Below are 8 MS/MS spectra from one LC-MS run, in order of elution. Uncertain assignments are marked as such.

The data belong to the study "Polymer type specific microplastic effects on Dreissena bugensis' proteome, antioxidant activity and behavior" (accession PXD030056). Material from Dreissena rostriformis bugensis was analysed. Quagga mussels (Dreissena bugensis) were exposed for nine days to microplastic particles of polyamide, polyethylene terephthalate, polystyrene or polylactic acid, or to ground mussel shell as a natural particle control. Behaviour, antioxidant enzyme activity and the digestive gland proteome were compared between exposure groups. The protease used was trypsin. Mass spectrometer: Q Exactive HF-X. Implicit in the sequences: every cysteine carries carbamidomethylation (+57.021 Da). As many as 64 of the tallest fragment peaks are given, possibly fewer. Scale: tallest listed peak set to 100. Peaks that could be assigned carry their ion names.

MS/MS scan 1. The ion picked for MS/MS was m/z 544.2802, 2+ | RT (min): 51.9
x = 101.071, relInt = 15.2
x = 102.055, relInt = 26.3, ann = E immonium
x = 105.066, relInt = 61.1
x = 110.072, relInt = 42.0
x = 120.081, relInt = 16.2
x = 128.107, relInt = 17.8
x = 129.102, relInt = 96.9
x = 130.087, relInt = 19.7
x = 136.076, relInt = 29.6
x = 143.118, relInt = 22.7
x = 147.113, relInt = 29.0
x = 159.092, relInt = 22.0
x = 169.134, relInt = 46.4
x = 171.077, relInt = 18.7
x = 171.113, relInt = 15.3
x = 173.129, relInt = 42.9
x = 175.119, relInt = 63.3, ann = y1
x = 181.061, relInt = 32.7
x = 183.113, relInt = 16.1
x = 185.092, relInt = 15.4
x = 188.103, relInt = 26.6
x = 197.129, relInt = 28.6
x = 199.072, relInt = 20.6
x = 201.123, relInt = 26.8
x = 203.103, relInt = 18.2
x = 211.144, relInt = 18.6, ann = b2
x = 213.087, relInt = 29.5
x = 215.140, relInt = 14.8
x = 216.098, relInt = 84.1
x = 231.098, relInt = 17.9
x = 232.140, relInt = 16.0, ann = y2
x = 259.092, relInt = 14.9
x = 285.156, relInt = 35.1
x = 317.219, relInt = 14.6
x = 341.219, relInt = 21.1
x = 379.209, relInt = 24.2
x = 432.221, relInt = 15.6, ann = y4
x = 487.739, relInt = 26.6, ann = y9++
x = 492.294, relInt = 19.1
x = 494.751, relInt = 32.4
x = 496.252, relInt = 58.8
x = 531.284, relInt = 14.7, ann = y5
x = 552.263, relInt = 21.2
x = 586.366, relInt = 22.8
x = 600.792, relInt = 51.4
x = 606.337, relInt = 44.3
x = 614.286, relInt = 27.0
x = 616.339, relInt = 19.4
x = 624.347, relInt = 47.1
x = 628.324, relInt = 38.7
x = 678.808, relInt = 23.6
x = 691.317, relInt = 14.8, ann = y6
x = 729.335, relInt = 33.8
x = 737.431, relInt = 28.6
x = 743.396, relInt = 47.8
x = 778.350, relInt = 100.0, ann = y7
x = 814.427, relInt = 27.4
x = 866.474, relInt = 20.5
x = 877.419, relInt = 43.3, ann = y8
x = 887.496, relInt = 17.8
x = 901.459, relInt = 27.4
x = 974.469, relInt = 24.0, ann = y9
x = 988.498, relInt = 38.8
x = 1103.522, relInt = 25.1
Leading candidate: IPVSCVAEGR (prob. 99%)
Mods: only the fixed ones | Bond coverage: 8 of 9 | Protein: Actin-modulator (DPMN_118095, A0A9D4JQT0) | Protein positions: 346-355 | Stretches of unproven order: A7-E8

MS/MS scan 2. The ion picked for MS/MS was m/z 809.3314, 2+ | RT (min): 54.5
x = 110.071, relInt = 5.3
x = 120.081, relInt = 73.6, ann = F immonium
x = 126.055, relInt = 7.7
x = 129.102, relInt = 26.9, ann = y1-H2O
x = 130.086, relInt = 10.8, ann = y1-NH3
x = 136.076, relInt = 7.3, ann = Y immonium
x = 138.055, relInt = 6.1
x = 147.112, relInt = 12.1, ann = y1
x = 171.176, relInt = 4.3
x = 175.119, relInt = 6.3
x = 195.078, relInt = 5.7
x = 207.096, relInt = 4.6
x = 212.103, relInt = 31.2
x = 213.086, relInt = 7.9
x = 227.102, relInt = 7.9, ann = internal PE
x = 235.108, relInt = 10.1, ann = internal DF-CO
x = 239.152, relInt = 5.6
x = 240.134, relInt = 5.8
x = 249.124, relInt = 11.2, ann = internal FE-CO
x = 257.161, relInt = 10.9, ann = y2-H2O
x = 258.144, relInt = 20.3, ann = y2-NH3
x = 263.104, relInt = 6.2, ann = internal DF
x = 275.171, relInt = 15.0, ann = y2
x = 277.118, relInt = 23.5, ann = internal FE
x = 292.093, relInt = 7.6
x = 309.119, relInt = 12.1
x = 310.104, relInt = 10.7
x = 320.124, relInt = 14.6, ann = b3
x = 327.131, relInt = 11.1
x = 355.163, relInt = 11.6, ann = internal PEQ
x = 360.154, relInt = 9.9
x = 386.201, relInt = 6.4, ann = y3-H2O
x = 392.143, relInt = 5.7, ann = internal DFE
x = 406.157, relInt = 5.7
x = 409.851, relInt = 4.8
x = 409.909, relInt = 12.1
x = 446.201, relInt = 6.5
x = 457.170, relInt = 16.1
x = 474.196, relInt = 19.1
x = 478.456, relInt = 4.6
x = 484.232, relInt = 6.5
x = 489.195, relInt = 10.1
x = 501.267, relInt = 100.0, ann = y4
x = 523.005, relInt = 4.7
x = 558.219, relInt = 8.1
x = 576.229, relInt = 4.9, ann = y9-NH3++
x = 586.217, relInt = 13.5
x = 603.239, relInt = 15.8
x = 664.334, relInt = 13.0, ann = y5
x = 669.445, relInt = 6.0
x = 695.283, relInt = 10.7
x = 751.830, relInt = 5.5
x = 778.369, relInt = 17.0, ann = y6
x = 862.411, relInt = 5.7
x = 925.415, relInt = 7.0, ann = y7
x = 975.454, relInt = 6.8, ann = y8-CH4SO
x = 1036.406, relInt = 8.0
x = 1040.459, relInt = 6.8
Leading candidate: GDFEENM(ox)NYPEQK picked at isotope +1 (prob. 99%)
Mods: oxidation on M7 | Bond coverage: 7 of 12 | Protein: Vacuolar protein sorting-associated protein 29 (DPMN_033991, A0A9D4M724) | Protein positions: 61-73 | Stretches of unproven order: G1-F3, E4-N6, P10-E11

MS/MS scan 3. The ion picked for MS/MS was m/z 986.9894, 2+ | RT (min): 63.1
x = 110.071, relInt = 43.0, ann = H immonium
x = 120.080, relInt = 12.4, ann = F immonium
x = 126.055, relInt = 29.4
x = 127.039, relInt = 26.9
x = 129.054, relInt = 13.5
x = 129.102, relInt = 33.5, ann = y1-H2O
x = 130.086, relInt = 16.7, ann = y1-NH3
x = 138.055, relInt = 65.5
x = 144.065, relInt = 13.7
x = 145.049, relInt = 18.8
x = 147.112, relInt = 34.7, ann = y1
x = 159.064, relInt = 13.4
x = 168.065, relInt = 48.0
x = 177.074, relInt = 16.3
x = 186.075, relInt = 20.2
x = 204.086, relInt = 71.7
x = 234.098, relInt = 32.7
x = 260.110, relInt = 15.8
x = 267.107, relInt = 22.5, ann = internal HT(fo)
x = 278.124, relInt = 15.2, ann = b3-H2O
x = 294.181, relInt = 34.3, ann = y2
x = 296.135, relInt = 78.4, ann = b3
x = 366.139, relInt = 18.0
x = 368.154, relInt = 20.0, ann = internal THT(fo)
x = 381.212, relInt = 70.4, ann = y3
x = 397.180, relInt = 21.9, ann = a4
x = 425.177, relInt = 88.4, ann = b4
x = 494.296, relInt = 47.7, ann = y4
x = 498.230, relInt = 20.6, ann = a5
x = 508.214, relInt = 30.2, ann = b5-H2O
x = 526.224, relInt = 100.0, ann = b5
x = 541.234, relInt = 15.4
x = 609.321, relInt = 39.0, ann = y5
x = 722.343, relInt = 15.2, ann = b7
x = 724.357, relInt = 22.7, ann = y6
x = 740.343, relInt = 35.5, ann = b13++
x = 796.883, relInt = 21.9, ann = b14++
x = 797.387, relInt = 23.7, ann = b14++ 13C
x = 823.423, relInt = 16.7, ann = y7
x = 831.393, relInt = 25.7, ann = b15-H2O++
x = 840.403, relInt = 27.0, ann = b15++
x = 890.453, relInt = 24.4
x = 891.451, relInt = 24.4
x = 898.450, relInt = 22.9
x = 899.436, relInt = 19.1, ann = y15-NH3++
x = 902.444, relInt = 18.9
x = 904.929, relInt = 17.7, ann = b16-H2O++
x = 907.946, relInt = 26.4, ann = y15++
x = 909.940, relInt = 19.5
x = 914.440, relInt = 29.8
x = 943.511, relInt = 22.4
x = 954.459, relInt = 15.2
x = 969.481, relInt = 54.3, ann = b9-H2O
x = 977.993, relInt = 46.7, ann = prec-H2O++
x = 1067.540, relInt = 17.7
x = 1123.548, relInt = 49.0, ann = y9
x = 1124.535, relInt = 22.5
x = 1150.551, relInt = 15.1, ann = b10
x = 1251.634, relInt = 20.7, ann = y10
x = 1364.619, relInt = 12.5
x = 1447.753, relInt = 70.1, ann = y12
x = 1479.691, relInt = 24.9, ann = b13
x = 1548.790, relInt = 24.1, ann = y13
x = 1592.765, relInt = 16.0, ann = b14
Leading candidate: GTHT(fo)TPVKHYVDDISFK (prob. 85%)
Mods: formylation on T4 | Bond coverage: 13 of 16 | Protein: Uncharacterized protein (DPMN_018846, A0A9D4S6R4) | Protein positions: 79-95 | Stretches of unproven order: G1-T2, P6-V7, H9-Y10

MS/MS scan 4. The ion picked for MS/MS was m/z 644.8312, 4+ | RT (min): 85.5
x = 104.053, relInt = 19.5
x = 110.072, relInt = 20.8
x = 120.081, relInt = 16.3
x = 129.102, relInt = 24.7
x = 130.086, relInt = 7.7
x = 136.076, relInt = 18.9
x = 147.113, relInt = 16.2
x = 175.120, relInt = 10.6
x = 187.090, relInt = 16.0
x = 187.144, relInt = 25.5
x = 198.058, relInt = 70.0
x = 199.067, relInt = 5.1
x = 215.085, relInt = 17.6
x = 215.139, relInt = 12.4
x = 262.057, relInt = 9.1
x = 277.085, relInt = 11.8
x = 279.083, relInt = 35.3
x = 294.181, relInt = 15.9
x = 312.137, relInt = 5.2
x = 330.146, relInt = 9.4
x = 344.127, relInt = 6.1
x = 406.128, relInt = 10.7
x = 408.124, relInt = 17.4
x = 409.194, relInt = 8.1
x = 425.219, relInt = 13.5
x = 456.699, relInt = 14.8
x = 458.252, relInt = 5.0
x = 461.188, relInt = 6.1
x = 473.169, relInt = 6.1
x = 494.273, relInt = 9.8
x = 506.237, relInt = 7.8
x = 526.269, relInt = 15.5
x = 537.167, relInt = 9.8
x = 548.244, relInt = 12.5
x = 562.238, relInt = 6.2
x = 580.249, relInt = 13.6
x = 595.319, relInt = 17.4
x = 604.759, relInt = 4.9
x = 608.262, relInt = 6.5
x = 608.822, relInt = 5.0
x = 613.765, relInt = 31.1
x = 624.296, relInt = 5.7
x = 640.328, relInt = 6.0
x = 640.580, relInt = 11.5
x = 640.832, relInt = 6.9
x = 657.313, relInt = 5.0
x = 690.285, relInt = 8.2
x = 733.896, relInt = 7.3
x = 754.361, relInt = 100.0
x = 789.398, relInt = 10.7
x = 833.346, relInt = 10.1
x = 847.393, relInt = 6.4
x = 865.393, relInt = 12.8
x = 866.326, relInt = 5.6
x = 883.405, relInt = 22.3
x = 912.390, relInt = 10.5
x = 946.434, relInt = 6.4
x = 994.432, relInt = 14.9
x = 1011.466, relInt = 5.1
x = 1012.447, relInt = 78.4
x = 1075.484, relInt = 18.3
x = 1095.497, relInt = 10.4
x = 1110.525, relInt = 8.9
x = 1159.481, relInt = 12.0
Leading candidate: no reliable match

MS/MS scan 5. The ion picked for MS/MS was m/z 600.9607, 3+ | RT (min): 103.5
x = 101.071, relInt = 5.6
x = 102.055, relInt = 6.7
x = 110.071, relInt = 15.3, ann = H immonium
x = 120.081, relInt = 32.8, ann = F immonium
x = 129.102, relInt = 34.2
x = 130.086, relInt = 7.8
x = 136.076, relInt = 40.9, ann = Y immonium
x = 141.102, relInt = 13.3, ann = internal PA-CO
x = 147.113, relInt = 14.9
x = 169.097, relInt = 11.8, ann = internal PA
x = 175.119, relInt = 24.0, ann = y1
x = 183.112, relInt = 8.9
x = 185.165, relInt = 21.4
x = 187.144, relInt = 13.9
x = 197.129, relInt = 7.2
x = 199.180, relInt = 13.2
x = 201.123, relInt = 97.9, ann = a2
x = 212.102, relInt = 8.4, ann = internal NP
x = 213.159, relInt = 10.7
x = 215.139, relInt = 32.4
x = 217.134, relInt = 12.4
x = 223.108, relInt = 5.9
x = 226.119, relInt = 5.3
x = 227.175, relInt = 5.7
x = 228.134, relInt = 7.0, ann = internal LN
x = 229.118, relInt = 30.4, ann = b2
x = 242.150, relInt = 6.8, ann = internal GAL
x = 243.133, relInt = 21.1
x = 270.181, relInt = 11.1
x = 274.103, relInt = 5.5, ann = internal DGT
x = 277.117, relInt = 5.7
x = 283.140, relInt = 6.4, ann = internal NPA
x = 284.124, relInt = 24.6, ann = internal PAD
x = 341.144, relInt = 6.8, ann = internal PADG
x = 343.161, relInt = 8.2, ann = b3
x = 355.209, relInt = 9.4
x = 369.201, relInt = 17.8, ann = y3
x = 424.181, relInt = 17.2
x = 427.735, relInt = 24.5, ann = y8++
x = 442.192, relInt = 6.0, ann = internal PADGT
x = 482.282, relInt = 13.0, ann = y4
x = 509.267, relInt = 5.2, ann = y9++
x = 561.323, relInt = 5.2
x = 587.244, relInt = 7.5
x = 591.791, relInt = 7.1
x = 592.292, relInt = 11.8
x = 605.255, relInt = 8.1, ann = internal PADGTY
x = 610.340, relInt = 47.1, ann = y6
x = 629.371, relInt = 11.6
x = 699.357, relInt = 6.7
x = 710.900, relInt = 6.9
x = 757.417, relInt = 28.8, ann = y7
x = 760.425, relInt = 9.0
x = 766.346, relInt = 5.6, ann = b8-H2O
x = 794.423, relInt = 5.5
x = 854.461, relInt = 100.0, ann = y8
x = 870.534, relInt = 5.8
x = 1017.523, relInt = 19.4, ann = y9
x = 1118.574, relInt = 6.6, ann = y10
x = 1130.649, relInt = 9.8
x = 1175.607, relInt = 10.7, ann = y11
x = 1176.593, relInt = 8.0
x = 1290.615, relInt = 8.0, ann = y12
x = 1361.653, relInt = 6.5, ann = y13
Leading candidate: DLNPADGTYPFGALGHR (prob. 99%)
Mods: none | Bond coverage: 13 of 16 | Protein: Phospholipase B-like (DPMN_083818, A0A9D4BIT9) | Protein positions: 457-473 | Stretches of unproven order: D1-L2, G12-A13, G15-H16

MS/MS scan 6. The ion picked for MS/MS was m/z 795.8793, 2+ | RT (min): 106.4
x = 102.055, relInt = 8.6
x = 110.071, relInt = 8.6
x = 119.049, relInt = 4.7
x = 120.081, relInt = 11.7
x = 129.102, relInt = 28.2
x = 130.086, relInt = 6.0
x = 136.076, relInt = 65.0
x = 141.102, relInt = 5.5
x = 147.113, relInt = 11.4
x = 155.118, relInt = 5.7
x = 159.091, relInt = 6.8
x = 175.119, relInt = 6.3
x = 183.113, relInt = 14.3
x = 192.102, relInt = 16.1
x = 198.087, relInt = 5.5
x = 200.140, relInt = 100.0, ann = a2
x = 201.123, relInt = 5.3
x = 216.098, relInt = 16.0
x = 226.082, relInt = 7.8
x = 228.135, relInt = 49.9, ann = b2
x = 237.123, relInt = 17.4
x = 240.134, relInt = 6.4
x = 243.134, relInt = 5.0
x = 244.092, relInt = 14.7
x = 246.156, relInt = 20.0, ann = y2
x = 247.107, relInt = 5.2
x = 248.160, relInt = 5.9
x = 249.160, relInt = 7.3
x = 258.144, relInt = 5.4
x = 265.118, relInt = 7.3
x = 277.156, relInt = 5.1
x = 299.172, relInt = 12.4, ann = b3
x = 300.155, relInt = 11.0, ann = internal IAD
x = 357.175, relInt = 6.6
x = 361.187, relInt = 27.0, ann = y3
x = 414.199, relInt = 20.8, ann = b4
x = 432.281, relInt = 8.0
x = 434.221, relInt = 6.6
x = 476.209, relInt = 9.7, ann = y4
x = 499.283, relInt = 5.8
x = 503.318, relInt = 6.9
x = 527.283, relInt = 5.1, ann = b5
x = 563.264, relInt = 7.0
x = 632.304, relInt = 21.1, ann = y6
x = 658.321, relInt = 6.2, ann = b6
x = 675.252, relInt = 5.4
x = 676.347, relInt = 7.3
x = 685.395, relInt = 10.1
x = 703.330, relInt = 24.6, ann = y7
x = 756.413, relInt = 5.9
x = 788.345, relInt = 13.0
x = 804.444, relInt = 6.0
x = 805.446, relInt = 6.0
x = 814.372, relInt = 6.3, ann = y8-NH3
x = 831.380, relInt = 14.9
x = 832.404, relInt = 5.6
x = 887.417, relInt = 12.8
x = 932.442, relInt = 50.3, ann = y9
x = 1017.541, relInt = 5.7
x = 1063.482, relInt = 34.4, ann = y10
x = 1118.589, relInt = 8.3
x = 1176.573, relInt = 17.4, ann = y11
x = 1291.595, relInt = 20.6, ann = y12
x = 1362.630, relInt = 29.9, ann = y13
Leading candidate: NIADLMTQAGVDDRA picked at isotope +1 (prob. 99%)
Mods: none | Bond coverage: 10 of 14 | Protein: Heat shock factor-binding protein 1 (DPMN_140410, A0A9D4G7J8) | Protein positions: 97-111 | Stretches of unproven order: N1-I2, T7-Q8, G10-V11, R14-A15

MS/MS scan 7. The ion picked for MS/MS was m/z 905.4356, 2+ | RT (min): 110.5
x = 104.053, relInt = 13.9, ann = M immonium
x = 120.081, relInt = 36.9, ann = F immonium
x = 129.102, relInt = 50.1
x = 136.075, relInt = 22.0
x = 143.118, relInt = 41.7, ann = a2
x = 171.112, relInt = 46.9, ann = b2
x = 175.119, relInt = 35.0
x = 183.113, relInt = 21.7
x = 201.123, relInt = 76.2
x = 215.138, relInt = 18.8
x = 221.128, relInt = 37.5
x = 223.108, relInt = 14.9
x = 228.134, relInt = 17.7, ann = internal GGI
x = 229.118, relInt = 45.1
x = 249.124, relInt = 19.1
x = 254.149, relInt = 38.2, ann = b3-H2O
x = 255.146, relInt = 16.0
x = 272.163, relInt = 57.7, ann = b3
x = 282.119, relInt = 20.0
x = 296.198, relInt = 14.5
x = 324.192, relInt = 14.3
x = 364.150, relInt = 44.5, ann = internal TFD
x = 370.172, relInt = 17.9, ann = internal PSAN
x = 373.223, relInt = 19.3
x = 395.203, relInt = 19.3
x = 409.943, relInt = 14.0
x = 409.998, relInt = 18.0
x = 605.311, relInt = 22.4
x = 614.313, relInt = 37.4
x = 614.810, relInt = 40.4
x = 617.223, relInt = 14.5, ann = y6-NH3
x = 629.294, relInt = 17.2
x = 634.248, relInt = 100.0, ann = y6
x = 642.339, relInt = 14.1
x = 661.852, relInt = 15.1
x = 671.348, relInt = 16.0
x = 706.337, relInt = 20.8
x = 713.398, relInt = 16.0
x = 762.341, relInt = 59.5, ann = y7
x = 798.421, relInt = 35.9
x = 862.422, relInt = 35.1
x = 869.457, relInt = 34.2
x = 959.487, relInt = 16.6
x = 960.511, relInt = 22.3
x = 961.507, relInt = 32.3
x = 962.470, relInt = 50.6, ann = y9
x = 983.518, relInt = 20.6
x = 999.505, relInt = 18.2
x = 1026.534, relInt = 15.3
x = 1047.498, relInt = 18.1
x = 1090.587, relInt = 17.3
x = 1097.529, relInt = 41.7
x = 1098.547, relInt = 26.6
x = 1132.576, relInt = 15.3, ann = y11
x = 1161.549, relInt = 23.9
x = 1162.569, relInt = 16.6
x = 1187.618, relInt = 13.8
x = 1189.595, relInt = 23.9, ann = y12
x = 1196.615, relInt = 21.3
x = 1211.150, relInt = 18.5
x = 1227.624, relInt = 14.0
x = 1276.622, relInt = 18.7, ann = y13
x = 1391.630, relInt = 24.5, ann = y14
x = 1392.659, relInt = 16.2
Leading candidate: GITFDSGGISIKPSANMD (prob. 99%)
Mods: none | Bond coverage: 9 of 17 | Protein: Cytosol aminopeptidase (DPMN_167154, A0A9D4IYI9) | Protein positions: 266-283 | Stretches of unproven order: G1-I2, G8-I9, S10-I11, P13-D18

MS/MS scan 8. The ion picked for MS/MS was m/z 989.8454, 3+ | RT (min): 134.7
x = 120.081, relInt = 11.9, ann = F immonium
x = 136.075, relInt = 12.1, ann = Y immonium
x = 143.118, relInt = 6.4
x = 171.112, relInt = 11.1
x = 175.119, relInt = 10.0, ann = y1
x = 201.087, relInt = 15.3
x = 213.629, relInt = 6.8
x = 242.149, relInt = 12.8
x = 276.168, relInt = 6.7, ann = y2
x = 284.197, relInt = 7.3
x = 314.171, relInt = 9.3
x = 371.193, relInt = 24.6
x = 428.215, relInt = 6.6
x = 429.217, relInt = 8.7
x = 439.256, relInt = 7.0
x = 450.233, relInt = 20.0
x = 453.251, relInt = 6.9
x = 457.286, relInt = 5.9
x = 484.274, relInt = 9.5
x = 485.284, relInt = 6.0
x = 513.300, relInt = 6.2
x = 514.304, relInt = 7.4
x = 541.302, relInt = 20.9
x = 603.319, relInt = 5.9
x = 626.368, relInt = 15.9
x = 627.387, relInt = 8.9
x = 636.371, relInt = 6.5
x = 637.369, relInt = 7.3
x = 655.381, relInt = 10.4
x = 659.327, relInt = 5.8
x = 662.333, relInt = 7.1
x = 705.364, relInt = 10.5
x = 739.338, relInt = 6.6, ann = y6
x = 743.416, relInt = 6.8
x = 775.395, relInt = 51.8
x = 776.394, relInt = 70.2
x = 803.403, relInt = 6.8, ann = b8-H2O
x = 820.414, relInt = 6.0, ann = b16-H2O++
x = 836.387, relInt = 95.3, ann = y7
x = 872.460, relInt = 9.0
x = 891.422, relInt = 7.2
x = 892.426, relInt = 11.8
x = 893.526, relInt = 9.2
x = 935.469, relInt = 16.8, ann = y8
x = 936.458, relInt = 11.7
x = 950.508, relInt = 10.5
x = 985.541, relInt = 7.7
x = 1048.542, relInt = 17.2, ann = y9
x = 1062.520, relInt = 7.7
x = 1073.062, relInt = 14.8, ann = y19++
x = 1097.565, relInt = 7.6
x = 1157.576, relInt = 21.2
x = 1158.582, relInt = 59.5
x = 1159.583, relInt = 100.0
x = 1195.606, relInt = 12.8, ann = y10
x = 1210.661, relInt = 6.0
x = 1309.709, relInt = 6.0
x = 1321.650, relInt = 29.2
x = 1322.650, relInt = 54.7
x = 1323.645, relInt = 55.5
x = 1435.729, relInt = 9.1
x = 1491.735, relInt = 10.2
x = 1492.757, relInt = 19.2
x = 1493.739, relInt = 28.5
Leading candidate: ATFTASIEPPKQGPTMLFLVPGNYETR picked at isotope +2 (prob. 90%)
Mods: none | Bond coverage: 8 of 26 | Protein: Uncharacterized protein (DPMN_005099, A0A9D4RTK6) | Protein positions: 961-987 | Stretches of unproven order: A1-E8, P9-L17, G22-E25